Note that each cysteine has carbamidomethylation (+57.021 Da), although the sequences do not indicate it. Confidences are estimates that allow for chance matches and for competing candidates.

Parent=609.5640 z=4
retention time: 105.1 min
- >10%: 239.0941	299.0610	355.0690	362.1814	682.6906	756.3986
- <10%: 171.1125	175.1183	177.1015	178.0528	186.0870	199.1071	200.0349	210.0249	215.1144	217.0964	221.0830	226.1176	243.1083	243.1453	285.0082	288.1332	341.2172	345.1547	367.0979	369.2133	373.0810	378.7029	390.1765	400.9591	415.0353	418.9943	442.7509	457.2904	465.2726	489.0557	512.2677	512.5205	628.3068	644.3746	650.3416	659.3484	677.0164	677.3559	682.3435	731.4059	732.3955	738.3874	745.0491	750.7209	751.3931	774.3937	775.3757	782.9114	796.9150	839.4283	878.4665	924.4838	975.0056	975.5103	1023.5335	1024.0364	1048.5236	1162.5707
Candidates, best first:
* GGAGFPTGLKWSFMNKPSDGRPK (99%)
Elemental formula: C110H167N31O30S | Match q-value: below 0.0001 | Neutral mass: 2434.227 Da | Stretches of unproven order: G8-L9, S12-N15, S18-D19, G20-K23
Annotation:
457.2904,y4
659.3484,y6
756.3986,y7
378.7029,y7^2+
442.7509,y8^2+
682.3435,y12^2+
775.3757,y13^2+
839.4283,y14^2+
924.4838,y16^2+
975.0056,y17^2+
650.3416,y17^3+
1023.5335,y18^2+
682.6906,y18^3+
750.7209,y20^3+
774.3937,y21^3+
186.0870,b3
243.1083,b4
390.1765,b5
738.3874,y7-18
215.1144,a4
362.1814,a5
369.2133,int(PTGL)
975.5103,y17^2+ M+1
1024.0364,y18^2+ M+1

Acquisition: Species in the dataset: Homo sapiens and Mus musculus. The protease here was trypsin. Measurements were performed with Q Exactive as the instrument.